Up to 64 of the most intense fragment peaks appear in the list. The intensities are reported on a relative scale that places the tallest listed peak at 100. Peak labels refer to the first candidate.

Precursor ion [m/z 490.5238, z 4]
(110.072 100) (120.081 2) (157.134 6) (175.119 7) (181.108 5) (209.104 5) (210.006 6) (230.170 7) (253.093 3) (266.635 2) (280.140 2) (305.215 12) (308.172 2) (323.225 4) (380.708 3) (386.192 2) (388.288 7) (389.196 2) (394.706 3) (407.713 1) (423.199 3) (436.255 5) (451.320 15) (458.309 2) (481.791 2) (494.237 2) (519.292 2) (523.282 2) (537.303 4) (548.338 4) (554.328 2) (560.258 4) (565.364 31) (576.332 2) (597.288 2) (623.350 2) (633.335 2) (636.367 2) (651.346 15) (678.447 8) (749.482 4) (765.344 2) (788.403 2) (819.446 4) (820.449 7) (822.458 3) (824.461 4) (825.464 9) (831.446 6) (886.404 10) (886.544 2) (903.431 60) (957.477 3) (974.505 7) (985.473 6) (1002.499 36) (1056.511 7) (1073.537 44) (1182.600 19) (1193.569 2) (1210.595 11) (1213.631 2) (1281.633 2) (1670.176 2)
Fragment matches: y1 451.320; y2 565.364; y3 678.447; y4 749.482; y5 886.544; b1 436.255; b2 537.303; b3 651.346; b4 788.403; b4++ 394.706; b5 903.431; b6 1002.499; b7 1073.537; b8 1210.595; b9 1281.633; y2-NH3 548.338; b2-H2O 519.292; b3-H2O 633.335; b4-NH3++ 386.192; b5-NH3 886.404; b6-NH3 985.473; b7-NH3 1056.511; b8-NH3 1193.569; b8-NH3++ 597.288; a3 623.350; a6 974.505; a8 1182.600; int(AH-CO) 181.108; int(AH) 209.104; int(HD) 253.093; int(AHA) 280.140; int(VAH) 308.172; int(HDVA) 423.199; imm(H) 110.072; whole tag 305.215
First choice: [TMTpro]-MTNHDVAHAINK[TMTpro] (confidence 99%)
Mods: a TMTpro tag on the N-terminus and a TMTpro tag on K12 | Calculated monoisotopic mass: 1958.0653 Da | Precursor mass error: +0.4 ppm | Explained intensity: 81% | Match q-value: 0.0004 | Protein match: Annexin (ANXA6, A0A9F2NVL4) | Protein positions: 364-375 | Taxon: Python bivittatus | Precursor neutral mass: 1958.066 Da

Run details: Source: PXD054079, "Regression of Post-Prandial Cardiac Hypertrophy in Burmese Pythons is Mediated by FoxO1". The sample analysed here came from Python bivittatus. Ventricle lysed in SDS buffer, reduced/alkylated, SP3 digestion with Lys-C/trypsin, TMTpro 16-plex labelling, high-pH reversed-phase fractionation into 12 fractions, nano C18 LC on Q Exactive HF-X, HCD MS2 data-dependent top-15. Conditions of this sample: material: heart ventricle tissue; mixed: pooled feeding timepoints (TMT multiplex). The peptides come from proteins digested with trypsin. Measured on Q Exactive HF-X. Where isotope peaks gave a fragment's charge, it was converted to its singly charged m/z.